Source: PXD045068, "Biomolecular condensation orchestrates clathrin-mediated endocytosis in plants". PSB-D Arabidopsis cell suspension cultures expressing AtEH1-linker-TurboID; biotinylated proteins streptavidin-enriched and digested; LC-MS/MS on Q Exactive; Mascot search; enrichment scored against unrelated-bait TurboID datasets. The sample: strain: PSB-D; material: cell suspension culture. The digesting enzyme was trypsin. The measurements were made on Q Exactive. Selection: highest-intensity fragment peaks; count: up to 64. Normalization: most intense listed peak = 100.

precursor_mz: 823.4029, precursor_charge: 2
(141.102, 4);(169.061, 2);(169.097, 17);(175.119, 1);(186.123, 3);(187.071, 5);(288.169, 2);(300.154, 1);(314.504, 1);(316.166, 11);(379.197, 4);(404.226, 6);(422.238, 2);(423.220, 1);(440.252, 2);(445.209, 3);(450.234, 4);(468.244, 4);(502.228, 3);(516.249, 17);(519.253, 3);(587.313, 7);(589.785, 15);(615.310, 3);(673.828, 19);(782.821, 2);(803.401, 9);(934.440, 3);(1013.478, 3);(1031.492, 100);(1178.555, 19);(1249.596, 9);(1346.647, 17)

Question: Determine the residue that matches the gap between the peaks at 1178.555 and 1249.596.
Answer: The gap equals 71.041 and corresponds to alanine (A), which has a residue mass of 71.037.

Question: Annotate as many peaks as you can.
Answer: 175.119 is y1, 404.226 is y3, 519.253 is y4, 803.401 is y7, 934.440 is y8, 1031.492 is y9, 516.249 is y9^2, 1178.555 is y10, 589.785 is y10^2, 1249.596 is y11, 1346.647 is y12, 673.828 is y12^2, 187.071 is b2, 300.154 is b3, 468.244 is b5, 615.310 is b6, 502.228 is y4-NH3, 1013.478 is y9-H2O, 169.061 is b2-H2O, 379.197 is b4-H2O, 450.234 is b5-H2O, 440.252 is a5, 587.313 is a6, 141.102 is internal PA-CO, 169.097 is internal PA, 316.166 is internal PAF

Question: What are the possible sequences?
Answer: EGLPAFPMGNIDQTR (99%)

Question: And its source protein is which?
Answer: Ketol-acid reductoisomerase, chloroplastic (At3g58610, Q05758), residues 420 to 434.

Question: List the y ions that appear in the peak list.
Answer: y1, y3, y4, y7, y8, y9, y10, y11 and y12.